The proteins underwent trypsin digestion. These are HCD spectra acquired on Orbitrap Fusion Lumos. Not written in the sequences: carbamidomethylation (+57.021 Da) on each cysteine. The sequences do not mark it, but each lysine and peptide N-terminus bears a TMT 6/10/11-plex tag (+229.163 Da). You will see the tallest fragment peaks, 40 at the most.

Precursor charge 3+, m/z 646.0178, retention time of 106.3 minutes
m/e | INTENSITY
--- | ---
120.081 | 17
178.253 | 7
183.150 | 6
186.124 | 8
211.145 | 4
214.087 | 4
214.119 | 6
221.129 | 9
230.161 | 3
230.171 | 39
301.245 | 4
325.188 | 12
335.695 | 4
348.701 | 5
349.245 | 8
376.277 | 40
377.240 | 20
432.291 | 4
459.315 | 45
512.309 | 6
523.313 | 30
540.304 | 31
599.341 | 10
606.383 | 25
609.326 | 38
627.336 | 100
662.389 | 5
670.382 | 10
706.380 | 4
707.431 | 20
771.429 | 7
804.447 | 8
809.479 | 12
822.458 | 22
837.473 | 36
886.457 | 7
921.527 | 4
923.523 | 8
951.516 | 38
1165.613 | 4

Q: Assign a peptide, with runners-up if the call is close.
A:
* FYSPLNVDTFM[+15.9949]K (0.99)

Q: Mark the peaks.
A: [(120.081, "immonium F"), (183.150, "PL-CO internal"), (186.124, "NV-CO internal"), (211.145, "PL internal"), (214.119, "NV internal"), (230.171, "tag ion"), (325.188, "PLN internal"), (335.695, "y3++"), (349.245, "a1"), (376.277, "y1"), (377.240, "b1"), (459.315, "y2-CH4SO"), (512.309, "a2"), (523.313, "y2"), (540.304, "b2"), (599.341, "a3"), (606.383, "y3-CH4SO"), (609.326, "b3-H2O"), (627.336, "b3"), (670.382, "y3"), (706.380, "b4-H2O"), (707.431, "y4-CH4SO"), (771.429, "y4"), (809.479, "a5"), (822.458, "y5-CH4SO"), (837.473, "b5"), (886.457, "y5"), (921.527, "y6-CH4SO"), (923.523, "a6"), (951.516, "b6"), (1165.613, "b8")]

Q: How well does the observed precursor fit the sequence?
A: Theoretical m/z 646.0145; mass error +5.1 ppm.